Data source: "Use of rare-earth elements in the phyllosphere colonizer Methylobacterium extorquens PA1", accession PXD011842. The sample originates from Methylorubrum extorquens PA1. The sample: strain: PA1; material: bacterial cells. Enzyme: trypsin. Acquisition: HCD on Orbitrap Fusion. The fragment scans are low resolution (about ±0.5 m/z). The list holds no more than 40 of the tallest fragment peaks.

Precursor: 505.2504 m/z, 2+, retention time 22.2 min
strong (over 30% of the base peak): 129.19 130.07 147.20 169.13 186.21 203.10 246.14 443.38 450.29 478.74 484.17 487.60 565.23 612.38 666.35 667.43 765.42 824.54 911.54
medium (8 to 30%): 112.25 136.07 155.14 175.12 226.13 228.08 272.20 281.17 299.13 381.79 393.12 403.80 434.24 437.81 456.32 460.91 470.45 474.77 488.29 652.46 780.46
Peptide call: ANGTTDGFVK
Est. probability: 0.99
Lower-ranked matches: none close
PTMs: none; Elemental formula: C43H68N12O16; Precursor mass error: -1.4 ppm; Share of listed intensity explained: 47%; Cleavages seen: 7 of 9; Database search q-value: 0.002; Neutral mass: 1008.486 Da; Order taken from the database: A1-N2, G3-T4
Matched peaks: 147.20 y1 | 246.14 y2 | 393.12 y3 | 450.29 y4 | 565.23 y5 | 666.35 y6 | 824.54 y8 | 186.21 b2 | 129.19 y1-H2O | 228.08 y2-H2O | 403.80 y8-H2O^2 | 460.91 y9-H2O^2 | 169.13 b2-NH3 | 226.13 b3-NH3 | 667.43 y6 M+1